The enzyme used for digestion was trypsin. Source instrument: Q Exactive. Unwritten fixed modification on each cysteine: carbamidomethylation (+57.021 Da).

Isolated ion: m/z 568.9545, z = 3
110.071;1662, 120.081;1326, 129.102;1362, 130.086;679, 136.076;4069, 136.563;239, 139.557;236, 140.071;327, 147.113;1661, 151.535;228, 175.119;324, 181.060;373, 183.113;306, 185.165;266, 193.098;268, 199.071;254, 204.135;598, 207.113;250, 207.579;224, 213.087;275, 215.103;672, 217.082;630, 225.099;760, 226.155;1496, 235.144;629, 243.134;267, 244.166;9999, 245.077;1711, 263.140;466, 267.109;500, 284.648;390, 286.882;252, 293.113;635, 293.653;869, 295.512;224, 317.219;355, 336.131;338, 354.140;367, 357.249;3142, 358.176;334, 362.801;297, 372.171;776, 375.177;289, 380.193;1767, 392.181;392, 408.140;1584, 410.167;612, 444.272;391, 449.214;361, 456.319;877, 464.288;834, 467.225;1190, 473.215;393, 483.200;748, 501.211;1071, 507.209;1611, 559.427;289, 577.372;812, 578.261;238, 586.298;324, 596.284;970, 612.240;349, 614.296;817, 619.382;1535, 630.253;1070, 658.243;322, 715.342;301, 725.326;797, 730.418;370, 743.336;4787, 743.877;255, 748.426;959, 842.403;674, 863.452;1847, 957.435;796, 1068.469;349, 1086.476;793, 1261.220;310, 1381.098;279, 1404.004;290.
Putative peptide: IEHSFEVDEYVLPK (confidence 99%)
Modified residues: none; Formula: C79H117N17O25; Theoretical neutral mass: 1703.8407 Da; Intensity explained: 80%; Measured neutral mass: 1703.842 Da; Residues the ladder does not order: I1-E2
Ions assigned: 244.166 [y2], 743.336 [b6], 136.076 [immonium Y], 357.249 [y3], 863.452 [y7], 380.193 [b3], 245.077 [internal DE], 110.071 [immonium H], 147.113 [y1], 507.209 [internal VDEY], 408.140 [internal DEY], 619.382 [y5], 226.155 [y2-H2O], 129.102 [y1-H2O], 120.081 [immonium F], 467.225 [b4], 501.211 [internal EHSF], 596.284 [b5-H2O], 748.426 [y6], 456.319 [y4], 614.296 [b5], 725.326 [b6-H2O], 957.435 [b8], 1086.476 [b9], 372.171 [b6++], 225.099 [internal HS], 130.086 [y1-NH3], 842.403 [b7], 215.103 [internal VD], 293.113 [internal EY], 217.082 [internal DE-CO], 235.144 [internal YV-CO], 267.109 [internal EH], 263.140 [internal YV], 392.181 [internal EYV], 730.418 [y6-H2O], 354.140 [internal EHS], 449.214 [b4-H2O], 1068.469 [b9-H2O], 336.131 [internal EHS-H2O], 586.298 [a5], 715.342 [a6], 243.134 [b2]